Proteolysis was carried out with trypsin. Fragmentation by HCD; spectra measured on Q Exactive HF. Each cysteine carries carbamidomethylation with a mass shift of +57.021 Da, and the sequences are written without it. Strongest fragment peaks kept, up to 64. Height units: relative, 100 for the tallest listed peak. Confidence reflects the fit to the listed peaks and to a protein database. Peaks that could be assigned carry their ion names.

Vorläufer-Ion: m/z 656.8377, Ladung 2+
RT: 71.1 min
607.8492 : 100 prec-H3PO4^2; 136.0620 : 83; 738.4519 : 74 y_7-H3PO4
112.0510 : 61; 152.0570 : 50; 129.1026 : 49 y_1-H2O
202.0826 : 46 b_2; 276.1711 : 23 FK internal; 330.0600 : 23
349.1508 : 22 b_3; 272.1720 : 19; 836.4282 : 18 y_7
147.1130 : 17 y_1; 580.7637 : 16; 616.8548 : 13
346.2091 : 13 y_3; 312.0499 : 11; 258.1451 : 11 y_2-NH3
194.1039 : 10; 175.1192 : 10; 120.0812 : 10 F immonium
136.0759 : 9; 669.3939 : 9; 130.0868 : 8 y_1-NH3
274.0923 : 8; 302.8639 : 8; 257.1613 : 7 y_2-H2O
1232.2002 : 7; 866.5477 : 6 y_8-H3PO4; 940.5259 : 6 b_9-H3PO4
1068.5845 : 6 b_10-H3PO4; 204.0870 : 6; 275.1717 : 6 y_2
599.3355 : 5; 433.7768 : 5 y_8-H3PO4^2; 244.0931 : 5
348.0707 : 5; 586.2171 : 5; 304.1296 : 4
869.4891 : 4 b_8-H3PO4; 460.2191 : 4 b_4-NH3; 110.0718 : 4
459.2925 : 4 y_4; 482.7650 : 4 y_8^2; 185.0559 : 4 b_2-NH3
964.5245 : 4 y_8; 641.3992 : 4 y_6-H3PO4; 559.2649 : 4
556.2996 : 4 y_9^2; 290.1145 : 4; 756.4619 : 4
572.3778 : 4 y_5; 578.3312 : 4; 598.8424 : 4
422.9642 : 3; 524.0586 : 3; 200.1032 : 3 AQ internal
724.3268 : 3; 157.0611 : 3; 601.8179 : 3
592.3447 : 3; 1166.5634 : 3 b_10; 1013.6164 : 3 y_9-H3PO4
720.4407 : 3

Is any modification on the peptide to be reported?
Affirmative: phosphorylation on S6.

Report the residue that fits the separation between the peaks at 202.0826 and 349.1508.
Taking the difference yields 147.0682, in agreement with phenylalanine (F), residue mass 147.0684.

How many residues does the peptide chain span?
The peptide is 11 residues long.

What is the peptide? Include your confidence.
SNFKPS[+79.9663]LLAQK
Estimated confidence: secure

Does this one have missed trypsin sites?
Count: 0.

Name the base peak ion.
Peak at m/z 607.8492, assigned prec-H3PO4^2: the whole peptide after loss of phosphoric acid.

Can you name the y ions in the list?
y1, y2, y3, y4, y5, y7, y8 and y9.

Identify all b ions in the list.
b2, b3 and b10.